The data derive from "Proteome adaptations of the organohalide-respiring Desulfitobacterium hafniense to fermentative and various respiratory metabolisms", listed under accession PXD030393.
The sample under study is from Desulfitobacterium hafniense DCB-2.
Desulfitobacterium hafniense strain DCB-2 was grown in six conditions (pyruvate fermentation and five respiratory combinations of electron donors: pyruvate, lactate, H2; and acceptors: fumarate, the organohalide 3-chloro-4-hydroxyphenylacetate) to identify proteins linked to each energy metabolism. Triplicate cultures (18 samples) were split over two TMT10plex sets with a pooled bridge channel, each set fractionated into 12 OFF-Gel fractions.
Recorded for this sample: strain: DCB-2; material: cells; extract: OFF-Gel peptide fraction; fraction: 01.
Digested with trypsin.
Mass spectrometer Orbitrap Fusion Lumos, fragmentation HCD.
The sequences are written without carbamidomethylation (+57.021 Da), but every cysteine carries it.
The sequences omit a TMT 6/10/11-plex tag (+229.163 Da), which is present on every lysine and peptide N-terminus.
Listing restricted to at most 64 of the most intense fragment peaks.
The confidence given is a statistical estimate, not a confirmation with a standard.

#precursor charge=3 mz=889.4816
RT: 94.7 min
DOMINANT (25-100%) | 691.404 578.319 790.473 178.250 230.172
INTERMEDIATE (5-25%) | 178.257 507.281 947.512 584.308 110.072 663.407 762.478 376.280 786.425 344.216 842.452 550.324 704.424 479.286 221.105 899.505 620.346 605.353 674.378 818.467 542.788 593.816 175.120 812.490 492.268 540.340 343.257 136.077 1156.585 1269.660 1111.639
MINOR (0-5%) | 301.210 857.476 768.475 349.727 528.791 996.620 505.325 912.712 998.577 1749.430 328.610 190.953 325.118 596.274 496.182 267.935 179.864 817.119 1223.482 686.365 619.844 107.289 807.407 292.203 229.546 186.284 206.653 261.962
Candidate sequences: {"DFLVNEHTVIIQADSSYEK": "near certain"}
Modifications: only the fixed ones | Theoretical neutral mass: 2665.4005 Da | Error: +8.4 ppm | Intensity explained: 32% | Protein's organism: Desulfitobacterium hafniense | Neutral mass: 2665.423 Da
What each peak is: 110.072 imm. H; 136.077 imm. Y; 230.172 intact tag; 376.280 y1; 492.268 b2; 505.325 y2; 542.788 b7++; 584.308 b8-H2O++; 605.353 b3; 704.424 b4; 790.473 a5; 818.467 b5; 842.452 y5; 947.512 b6; 1156.585 y8; 1269.660 y9